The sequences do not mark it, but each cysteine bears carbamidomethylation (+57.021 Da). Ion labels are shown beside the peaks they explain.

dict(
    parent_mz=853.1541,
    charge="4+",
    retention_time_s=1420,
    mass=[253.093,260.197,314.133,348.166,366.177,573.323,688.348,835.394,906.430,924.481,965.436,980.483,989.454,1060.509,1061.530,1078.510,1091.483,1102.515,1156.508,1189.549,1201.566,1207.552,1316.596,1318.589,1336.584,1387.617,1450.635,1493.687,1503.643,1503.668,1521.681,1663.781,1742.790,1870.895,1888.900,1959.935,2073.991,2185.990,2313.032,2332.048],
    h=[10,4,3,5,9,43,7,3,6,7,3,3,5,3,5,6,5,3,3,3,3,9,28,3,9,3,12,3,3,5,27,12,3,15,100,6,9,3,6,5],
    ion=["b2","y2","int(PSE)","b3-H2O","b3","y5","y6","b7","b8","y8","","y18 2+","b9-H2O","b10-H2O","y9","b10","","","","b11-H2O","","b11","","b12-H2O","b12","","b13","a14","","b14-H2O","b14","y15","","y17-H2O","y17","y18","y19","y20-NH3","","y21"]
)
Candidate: HDLPKDEATAEENAPQTNGTTQHHVDPSEIK [near certain]
PTMs: none
Molecular formula: C142H221N43O55
Calculated monoisotopic mass: 3408.5818 Da
Precursor mass error: +1.6 ppm
Matched intensity: 85%
Protein: AMP-activated protein kinase glycogen-binding domain-containing protein (SMACR_07073, A0A8S8ZLW7)
Position in protein: 105-135
Species: Sordaria macrospora
Observed mass: 3408.587 Da
Residues the ladder does not order: H1-D2, P4-E7, T9-A10, P15-Q16, T17-Q22, H24-V25, P27-E29, I30-K31

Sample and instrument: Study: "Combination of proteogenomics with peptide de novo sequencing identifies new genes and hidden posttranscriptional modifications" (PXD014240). Biological source: Sordaria macrospora. Conditions of this sample: strain: R19027 (wild type); genotype: wild type; genome: PRJNA391581; material: mycelium; time: 7 days; medium: BMM liquid medium; method: trypsin digestion, pH 8. The proteins had been digested by trypsin.